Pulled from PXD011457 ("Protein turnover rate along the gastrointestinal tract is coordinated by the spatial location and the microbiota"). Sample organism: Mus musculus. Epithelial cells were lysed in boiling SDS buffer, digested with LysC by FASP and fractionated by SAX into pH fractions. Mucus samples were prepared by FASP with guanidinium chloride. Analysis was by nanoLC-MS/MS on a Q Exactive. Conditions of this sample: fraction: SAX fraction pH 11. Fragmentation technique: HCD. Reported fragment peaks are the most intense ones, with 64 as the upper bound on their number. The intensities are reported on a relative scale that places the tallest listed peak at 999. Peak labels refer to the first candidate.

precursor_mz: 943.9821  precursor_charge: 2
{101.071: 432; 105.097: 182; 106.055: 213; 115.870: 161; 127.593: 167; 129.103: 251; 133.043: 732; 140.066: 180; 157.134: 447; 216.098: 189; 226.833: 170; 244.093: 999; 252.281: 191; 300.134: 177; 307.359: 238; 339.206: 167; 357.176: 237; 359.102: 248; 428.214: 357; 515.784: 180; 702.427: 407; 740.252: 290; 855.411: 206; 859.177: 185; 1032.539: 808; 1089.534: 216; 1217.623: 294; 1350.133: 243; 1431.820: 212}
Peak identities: 702.427 -> y6 | 1032.539 -> y10 | 1217.623 -> y12 +NA | 428.214 -> b4 | 855.411 -> b8 | 129.103 -> y1-H2O | 157.134 -> a2 | 216.098 -> int(ASG) | 244.093 -> int(GDA) | 357.176 -> int(LQD) | 101.071 -> Q immonium
Possible peptides: {"ALQDLENAASGDATVRQK": "60%"}
Measured neutral mass: 1885.950 Da